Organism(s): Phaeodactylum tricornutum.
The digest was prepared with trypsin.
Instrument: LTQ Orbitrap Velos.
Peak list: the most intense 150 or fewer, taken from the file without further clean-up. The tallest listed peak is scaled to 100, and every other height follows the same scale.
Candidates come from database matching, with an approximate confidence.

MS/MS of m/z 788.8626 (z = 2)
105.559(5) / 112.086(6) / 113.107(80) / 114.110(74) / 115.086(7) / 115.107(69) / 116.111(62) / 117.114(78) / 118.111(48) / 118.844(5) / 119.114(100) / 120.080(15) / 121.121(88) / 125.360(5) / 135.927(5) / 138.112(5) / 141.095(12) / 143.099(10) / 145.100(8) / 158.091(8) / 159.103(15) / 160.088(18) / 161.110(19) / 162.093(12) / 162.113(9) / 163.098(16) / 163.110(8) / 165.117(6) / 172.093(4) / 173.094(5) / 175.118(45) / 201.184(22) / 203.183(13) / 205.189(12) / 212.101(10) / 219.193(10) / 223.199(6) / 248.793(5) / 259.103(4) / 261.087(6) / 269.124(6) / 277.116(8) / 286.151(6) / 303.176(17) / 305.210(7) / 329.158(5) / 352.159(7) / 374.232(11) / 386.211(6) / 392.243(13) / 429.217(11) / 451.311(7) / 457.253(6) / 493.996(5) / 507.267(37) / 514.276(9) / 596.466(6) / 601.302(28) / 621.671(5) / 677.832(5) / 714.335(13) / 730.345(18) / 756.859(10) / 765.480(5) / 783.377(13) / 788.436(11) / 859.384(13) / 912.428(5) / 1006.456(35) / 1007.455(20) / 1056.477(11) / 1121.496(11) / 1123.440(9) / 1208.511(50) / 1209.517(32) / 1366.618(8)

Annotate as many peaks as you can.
{"112.086": "R-NH3 immonium", "113.107": "reporter", "114.110": "reporter", "115.107": "reporter", "116.111": "reporter", "117.114": "reporter", "118.111": "reporter", "119.114": "reporter", "121.121": "reporter", "158.091": "y_1-NH3", "175.118": "y_1", "286.151": "y_2-NH3", "303.176": "y_2", "305.210": "tag ion", "386.211": "y_3-CH4SO", "392.243": "b_1", "457.253": "y_4-CH4SO", "507.267": "b_2", "601.302": "y_6-CH4SO", "730.345": "y_7-CH4SO", "756.859": "precursor-CH4SO++", "783.377": "b_4", "859.384": "y_8-CH4SO", "912.428": "b_5", "1006.456": "y_9-CH4SO", "1007.455": "y_9-CH4SO M+1", "1056.477": "b_7"}

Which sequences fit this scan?
(+304.21)-SDFEESGAM(+15.99)QR (99%)

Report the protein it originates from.
Vacuolar proton pump subunit B (PHATRDRAFT_24978, B7FQQ8), residues 231 to 241.

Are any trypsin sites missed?
The peptide contains none.